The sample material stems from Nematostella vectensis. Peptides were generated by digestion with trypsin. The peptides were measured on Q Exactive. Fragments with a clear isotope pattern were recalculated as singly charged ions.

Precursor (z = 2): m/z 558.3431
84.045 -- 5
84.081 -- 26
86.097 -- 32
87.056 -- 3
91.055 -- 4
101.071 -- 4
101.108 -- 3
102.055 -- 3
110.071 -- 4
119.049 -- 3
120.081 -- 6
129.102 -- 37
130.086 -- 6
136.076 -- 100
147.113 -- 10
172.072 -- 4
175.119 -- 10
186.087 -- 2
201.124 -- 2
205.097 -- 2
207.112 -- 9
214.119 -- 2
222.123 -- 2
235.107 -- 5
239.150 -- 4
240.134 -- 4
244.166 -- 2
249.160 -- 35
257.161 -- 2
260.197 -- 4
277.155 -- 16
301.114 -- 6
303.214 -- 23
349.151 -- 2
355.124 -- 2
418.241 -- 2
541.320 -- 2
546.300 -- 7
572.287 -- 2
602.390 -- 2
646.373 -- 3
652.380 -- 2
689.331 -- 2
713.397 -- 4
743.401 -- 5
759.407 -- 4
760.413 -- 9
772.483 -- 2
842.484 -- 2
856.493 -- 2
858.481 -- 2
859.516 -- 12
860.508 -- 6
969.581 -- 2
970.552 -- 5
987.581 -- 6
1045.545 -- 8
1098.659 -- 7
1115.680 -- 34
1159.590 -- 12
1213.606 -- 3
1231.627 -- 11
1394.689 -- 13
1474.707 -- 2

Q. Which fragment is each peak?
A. 84.045 (imm Q-17), 84.081 (imm K-17), 86.097 (imm L/I), 101.071 (imm Q), 101.108 (a1), 129.102 (y1-18), 130.086 (y1-17), 147.113 (y1), 239.150 (b2-18), 240.134 (b2-17), 257.161 (b2), 260.197 (y2), 602.390 (y5), 743.401 (b7), 772.483 (y7), 842.484 (y8-17), 856.493 (b8), 859.516 (y8), 969.581 (b9), 970.552 (y9-17), 987.581 (y9), 1115.680 (precursor)

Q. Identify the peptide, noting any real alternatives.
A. {"KQSGLTQLLK": 0.99}

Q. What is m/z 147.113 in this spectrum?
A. The peak at m/z 147.113 comes from y1, that is, the last residue (K), charge 1+.

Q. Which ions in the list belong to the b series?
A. b2, b7, b8 and b9.

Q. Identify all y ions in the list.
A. y1, y2, y5, y7, y8 and y9.